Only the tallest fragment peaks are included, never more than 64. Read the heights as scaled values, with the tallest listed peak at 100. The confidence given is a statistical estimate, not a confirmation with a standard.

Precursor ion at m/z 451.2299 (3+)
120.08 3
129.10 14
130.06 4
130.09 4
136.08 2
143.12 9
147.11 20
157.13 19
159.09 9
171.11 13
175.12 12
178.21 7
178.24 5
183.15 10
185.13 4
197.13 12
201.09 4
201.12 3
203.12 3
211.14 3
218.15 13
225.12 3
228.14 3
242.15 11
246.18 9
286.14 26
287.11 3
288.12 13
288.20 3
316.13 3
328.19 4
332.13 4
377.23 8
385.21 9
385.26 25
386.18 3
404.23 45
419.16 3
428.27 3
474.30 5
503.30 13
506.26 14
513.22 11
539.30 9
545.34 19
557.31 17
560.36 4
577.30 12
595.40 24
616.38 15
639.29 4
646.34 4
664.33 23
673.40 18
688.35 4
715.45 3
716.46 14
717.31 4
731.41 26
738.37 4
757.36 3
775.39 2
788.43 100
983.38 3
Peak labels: 147.11 is y1, 246.18 is y2, 377.23 is y3, 506.26 is y4, 577.30 is y5, 664.33 is y6, 428.27 is b3, 557.31 is b4, 688.35 is b5, 775.39 is b6, 129.10 is y1-H2O, 130.09 is y1-NH3, 539.30 is b4-H2O, 757.36 is b6-H2O, 159.09 is W immonium
Putative peptide: KLWEMSAEMVK - confident
Molecular formula: C60H98N14O17S2
Calculated mass: 1350.6676 Da
Share of listed intensity explained: 21%
Observed mass: 1350.668 Da
Residues the ladder does not order: K1-W3

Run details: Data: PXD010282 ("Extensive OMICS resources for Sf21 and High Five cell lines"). Organisms in this study: Spodoptera frugiperda and Trichoplusia ni. Sample details: strain: High Five; material: cells; extract: tryptic peptides, high pH reversed-phase prefractionated; method: MaxQuant Andromeda peak list, HCD FTMS. The digestion used trypsin. Multiply charged fragments may be listed at their singly charged m/z, since the data were charge-deconvoluted.